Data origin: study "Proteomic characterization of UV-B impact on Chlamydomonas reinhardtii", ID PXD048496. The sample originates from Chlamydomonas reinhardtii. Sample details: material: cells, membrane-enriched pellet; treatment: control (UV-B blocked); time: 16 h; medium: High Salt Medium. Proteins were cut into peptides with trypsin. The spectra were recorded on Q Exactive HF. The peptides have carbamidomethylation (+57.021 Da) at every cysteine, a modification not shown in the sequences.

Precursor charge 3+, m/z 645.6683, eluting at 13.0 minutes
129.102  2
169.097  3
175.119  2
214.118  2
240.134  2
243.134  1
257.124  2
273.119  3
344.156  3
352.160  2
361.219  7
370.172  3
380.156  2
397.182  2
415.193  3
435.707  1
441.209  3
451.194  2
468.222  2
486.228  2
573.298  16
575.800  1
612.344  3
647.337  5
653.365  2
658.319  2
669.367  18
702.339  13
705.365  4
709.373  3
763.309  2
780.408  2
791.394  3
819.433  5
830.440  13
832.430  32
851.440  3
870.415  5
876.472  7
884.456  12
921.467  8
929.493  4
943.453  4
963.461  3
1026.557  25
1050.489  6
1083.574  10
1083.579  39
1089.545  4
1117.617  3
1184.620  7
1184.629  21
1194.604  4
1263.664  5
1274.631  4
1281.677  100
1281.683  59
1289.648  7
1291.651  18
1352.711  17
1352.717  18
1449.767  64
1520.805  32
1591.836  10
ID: GTNAAAPAPTGPVKEPDSVR, probability 99%
Precursor mass error: -1.4 ppm
Precursor neutral mass: 1933.983 Da
Labelled peaks:
| m/z | ion |
|---|---|
| 169.097 | int(AP) |
| 175.119 | y1 |
| 214.118 | int(AAA) |
| 240.134 | int(AAP) |
| 257.124 | int(NAA) |
| 273.119 | b3 |
| 344.156 | b4 |
| 361.219 | y3 |
| 397.182 | b5-H2O |
| 415.193 | b5 |
| 468.222 | b6-H2O |
| 486.228 | b6 |
| 573.298 | y5 |
| 702.339 | y6 |
| 830.440 | y7 |
| 1026.557 | y9 |
| 1083.579 | y10 |
| 1184.629 | y11 |
| 1263.664 | y12-H2O |
| 1281.677 | y12 |
| 1352.717 | y13 |
| 1449.767 | y14 |
| 1520.805 | y15 |
| 1591.836 | y16 |